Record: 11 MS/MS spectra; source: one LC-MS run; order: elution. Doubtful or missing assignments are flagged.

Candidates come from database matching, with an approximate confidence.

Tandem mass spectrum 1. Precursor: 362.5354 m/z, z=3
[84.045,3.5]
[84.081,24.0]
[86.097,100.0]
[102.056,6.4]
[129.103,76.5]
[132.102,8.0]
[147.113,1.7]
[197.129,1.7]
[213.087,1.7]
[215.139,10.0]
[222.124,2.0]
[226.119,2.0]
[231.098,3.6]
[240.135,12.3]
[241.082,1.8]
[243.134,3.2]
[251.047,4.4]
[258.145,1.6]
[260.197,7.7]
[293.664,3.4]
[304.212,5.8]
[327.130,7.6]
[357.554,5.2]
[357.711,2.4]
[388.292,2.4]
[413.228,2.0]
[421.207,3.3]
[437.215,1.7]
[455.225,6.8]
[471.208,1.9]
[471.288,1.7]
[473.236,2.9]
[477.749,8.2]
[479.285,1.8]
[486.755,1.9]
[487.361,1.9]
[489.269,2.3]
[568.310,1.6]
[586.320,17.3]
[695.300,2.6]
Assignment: LEEKPGGDKL, probability 0.99
Mods: none | Monoisotopic mass: 1084.5764 Da | Precursor error: +7.3 ppm | Protein's organism: Homo sapiens | Residues whose order the peaks leave open: G6-D8
Explained peaks:
132.102	y1
260.197	y2
489.269	y5
586.320	y6
293.664	y6++
357.711	y7++
486.755	y9++
243.134	b2
477.749	b9++
568.310	y6-H2O
413.228	y8-H2O++
215.139	a2
240.135	int(EK-H2O)
258.145	int(EK)
327.130	int(PGGD)
455.225	int(PGGDK)
84.045	imm E-H2O
84.081	imm K-NH3
86.097	imm L/I
102.056	imm E

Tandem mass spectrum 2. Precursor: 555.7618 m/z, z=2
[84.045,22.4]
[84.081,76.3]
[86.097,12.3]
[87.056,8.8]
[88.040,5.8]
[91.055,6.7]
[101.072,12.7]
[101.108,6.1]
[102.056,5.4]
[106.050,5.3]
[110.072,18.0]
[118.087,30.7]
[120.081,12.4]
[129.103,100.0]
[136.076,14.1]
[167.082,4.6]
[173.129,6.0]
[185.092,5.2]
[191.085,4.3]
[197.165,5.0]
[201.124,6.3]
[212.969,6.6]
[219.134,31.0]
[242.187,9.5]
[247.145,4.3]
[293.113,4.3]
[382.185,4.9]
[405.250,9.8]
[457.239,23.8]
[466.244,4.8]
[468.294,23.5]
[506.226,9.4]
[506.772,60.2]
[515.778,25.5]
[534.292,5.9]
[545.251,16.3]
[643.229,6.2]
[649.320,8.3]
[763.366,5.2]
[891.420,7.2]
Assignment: unknown

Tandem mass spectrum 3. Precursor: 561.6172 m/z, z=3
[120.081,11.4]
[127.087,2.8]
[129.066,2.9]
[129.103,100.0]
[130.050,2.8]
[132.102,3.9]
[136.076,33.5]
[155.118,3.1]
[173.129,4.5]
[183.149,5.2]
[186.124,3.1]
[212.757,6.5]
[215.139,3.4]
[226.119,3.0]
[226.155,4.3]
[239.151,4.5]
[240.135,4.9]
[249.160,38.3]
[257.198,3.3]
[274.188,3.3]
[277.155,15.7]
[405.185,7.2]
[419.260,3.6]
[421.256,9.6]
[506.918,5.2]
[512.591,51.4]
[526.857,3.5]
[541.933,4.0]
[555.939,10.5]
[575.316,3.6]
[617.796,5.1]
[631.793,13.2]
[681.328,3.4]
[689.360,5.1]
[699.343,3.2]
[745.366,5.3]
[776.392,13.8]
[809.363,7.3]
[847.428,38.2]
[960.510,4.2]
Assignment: REFTEREQGEVRF, probability 0.55; or another sequence or form, probability 0.45
Explained peaks:
421.256	y3
699.343	y11++
631.793	b10++
681.328	b11++
555.939	p-NH3+++
120.081	imm F

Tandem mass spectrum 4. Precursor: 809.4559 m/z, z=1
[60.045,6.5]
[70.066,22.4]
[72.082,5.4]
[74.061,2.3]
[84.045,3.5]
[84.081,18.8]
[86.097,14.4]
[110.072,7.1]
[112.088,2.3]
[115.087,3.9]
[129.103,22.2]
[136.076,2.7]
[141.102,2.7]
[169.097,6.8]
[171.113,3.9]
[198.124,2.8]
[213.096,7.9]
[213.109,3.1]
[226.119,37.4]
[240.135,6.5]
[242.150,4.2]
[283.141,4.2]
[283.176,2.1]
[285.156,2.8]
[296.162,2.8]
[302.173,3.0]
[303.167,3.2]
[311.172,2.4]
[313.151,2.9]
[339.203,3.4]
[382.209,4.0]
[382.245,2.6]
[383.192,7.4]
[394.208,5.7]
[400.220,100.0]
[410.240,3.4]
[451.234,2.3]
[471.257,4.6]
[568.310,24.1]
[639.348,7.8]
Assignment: AVAPAPQGV, probability 0.95
Mods: none | Monoisotopic mass: 808.4443 Da | Precursor error: +5.3 ppm | Protein's organism: Homo sapiens | Residues whose order the peaks leave open: A1-V2, Q7-V9
Explained peaks:
303.167	y3
400.220	y4
471.257	y5
568.310	y6
639.348	y7
171.113	b2
242.150	b3
339.203	b4
410.240	b5
285.156	y3-H2O
382.209	y4-H2O
383.192	y4-NH3
382.245	a5
141.102	int(AP-CO)
169.097	int(AP)
198.124	int(PQ-CO)
226.119	int(PQ)
240.135	int(APA)
283.141	int(PQG)
394.208	int(PAPQ)
451.234	int(PAPQG)
70.066	imm P
72.082	imm V
84.045	imm Q-NH3

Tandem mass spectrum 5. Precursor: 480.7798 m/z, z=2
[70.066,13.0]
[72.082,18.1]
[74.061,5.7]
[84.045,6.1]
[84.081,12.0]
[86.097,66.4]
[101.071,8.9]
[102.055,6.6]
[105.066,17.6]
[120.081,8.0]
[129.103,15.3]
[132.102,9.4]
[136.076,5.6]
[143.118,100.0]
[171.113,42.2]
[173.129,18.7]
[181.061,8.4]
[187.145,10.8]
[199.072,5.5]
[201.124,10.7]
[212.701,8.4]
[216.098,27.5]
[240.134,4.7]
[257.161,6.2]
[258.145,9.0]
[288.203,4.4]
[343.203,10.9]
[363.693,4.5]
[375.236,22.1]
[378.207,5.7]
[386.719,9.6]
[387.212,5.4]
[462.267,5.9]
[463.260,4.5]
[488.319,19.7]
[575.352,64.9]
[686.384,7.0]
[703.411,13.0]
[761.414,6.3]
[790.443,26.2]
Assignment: GLSQSISRI, probability 0.99
Mods: none | Monoisotopic mass: 959.5400 Da | Precursor error: +5.3 ppm | Protein's organism: Homo sapiens | Residues whose order the peaks leave open: G1-L2
Explained peaks:
132.102	y1
288.203	y2
375.236	y3
488.319	y4
575.352	y5
703.411	y6
790.443	y7
171.113	b2
258.145	b3
686.384	y6-NH3
343.203	y6-H2O++
386.719	y7-H2O++
387.212	y7-NH3++
240.134	b3-H2O
143.118	a2
173.129	int(LS-CO)
201.124	int(LS)
216.098	int(SQ)
84.045	imm Q-NH3
86.097	imm L/I
101.071	imm Q

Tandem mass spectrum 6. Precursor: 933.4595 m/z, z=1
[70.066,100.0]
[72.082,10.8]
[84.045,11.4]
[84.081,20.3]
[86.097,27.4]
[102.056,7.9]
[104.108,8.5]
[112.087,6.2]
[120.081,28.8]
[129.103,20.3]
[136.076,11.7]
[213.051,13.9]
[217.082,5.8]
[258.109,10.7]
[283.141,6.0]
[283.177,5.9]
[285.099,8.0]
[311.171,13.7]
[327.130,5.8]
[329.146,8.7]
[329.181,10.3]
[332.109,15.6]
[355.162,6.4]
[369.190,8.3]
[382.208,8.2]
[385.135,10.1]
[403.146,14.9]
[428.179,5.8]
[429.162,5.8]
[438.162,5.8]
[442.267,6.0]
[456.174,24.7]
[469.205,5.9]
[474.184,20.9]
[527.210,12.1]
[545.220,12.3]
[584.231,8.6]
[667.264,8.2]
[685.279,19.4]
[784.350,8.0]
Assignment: SEDAAAGTVL, probability 0.95
Mods: none | Monoisotopic mass: 932.4451 Da | Precursor error: +7.6 ppm | Protein's organism: Homo sapiens | Residues whose order the peaks leave open: S1-E2, G7-L10
Explained peaks:
217.082	b2
332.109	b3
403.146	b4
474.184	b5
545.220	b6
442.267	y5-H2O
456.174	b5-H2O
527.210	b6-H2O
584.231	b7-H2O
685.279	b8-H2O
784.350	b9-H2O
258.109	int(DAA)
329.146	int(DAAA)
329.181	int(AGTV)
72.082	imm V
84.045	imm E-H2O
86.097	imm L/I
102.056	imm E

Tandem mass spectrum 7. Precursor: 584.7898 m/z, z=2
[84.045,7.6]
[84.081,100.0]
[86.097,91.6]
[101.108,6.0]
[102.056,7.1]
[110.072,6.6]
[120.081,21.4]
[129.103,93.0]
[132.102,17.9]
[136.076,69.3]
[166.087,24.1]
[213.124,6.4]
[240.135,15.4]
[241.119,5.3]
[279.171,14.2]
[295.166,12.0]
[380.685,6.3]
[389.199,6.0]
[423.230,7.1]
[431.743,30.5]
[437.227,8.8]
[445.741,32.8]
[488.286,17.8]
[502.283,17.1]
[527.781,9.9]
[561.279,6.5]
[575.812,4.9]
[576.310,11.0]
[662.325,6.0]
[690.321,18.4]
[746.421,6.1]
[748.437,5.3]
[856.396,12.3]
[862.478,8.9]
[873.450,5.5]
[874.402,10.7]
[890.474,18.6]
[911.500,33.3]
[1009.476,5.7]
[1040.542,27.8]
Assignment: REFQEPSYI, probability 0.90
Mods: none | Monoisotopic mass: 1167.5560 Da | Precursor error: +7.7 ppm | Protein's organism: Homo sapiens | Residues whose order the peaks leave open: R1-Q4, P6-S7
Explained peaks:
132.102	y1
295.166	y2
561.279	b4
690.321	b5
874.402	b7
856.396	b7-H2O
662.325	a5
84.045	imm E-H2O
86.097	imm L/I
102.056	imm E
120.081	imm F
136.076	imm Y
Another precursor seems to contribute: KEYERAIIF/2 at m/z 584.82, with y1 166.087, y2 279.171, y6 748.437, b7 890.474, y7 911.500, y8 1040.542

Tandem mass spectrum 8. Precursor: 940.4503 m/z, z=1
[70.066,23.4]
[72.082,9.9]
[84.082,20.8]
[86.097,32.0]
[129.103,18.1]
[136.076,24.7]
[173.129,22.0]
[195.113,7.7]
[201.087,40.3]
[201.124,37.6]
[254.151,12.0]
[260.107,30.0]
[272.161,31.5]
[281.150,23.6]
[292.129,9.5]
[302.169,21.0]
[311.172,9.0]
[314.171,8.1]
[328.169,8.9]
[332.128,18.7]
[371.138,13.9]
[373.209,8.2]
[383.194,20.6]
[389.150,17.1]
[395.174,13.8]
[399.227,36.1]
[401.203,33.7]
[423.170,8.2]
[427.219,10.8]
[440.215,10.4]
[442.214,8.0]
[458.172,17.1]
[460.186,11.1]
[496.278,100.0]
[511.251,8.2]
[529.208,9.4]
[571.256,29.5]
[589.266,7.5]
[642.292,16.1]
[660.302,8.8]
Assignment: SIAEMGAYV, probability 0.95
Mods: none | Monoisotopic mass: 939.4372 Da | Precursor error: +6.2 ppm | Protein's organism: Homo sapiens | Residues whose order the peaks leave open: S1-I2, M5-G6, Y8-V9
Explained peaks:
281.150	y2
201.124	b2
272.161	b3
401.203	b4
589.266	b6
660.302	b7
383.194	b4-H2O
571.256	b6-H2O
642.292	b7-H2O
173.129	a2
373.209	a4
260.107	int(MGA)
292.129	int(GAY)
314.171	int(IAE)
332.128	int(AEM)
389.150	int(AEMG)
423.170	int(MGAY)
72.082	imm V
86.097	imm L/I
136.076	imm Y

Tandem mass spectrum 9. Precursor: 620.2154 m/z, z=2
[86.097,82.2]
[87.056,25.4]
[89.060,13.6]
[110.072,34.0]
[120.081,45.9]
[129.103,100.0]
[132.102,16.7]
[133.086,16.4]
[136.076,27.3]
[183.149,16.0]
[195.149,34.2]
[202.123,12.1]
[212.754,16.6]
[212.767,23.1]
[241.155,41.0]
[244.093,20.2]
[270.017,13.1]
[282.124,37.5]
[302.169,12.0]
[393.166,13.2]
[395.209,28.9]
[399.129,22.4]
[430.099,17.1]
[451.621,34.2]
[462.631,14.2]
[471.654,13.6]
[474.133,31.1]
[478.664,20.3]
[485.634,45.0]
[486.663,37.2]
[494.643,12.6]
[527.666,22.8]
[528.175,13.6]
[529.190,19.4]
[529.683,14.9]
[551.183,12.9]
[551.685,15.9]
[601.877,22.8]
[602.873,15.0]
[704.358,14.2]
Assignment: unknown

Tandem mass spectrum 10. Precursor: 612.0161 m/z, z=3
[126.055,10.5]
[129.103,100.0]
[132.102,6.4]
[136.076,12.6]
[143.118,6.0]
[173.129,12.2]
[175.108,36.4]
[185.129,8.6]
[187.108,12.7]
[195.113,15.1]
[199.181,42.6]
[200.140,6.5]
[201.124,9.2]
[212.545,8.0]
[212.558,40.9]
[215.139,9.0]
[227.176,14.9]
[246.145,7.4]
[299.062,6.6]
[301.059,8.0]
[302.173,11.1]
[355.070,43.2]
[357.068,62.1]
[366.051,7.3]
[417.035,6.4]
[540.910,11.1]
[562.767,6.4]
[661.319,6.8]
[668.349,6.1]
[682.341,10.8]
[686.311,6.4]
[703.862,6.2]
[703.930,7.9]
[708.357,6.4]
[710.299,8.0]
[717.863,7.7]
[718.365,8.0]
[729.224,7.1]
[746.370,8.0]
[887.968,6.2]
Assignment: no confident match

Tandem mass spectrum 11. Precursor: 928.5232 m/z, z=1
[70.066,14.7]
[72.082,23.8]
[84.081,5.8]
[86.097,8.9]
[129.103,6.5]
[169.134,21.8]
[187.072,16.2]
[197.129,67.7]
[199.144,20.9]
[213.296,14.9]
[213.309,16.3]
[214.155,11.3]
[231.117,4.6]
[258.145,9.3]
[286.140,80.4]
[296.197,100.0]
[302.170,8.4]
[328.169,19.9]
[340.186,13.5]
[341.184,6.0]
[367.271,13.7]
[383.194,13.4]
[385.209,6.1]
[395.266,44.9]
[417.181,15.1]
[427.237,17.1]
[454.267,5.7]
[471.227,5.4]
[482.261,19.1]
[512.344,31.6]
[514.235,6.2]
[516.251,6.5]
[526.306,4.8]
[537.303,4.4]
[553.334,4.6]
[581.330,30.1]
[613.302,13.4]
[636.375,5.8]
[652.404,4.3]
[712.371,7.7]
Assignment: GEVMPVVVV, probability 0.99
Mods: none | Monoisotopic mass: 927.5099 Da | Precursor error: +6.4 ppm | Protein's organism: Homo sapiens | Residues whose order the peaks leave open: G1-E2
Explained peaks:
512.344	y5
187.072	b2
286.140	b3
417.181	b4
514.235	b5
613.302	b6
712.371	b7
199.144	y2-H2O
258.145	a3
296.197	int(PVV)
328.169	int(VMP)
395.266	int(PVVV)
427.237	int(VMPV)
70.066	imm P
72.082	imm V

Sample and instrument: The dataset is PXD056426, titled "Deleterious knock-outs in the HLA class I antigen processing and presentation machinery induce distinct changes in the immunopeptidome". In terms of species, the sample is from Homo sapiens. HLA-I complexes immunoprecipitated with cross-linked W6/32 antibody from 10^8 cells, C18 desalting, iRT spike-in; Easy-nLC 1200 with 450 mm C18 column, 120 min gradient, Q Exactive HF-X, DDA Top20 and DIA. Sample conditions: strain: HAP1; material: cultured cells; extract: HLA class I immunopeptides (W6/32 immunoprecipitation). Prep note: protease digestion skipped. Spectra were acquired by HCD fragmentation.